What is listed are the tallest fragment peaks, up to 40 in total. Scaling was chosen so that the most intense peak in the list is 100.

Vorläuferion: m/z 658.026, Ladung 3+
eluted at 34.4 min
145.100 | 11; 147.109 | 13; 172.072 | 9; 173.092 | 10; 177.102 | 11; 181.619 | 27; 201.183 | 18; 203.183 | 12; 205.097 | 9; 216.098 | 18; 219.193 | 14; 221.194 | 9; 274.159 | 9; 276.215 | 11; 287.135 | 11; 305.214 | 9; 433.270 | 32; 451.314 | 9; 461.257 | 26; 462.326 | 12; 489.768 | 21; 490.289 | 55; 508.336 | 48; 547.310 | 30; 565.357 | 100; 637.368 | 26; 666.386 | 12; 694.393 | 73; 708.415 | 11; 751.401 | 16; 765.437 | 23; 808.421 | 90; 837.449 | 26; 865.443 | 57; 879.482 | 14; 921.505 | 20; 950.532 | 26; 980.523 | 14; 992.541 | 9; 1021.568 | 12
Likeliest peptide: (itraq8)-QGFGNIATNAE(cam)GK(itraq8)
P(correct): 0.70
Competing matches: none found
Neutral mass: 1971.056 Da
Annotation: 172.07 int GN, 173.09 int AT, 177.10 int GF-CO, 205.10 int GF, 216.10 int TN, 287.14 int ATN, 433.27 b1, 451.31 y1, 490.29 b2, 508.34 y2, 694.39 y3, 765.44 y4, 808.42 b5, 879.48 y5, 921.51 b6, 980.52 y6, 992.54 b7

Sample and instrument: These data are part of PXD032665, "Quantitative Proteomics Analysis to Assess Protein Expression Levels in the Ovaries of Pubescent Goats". Species of origin: Capra hircus. Recorded for this sample: strain: Anhui white goat; material: ovary; itraq mix: prepubertal and pubertal ovaries. Digested with trypsin. The measurements were made on Q Exactive HF.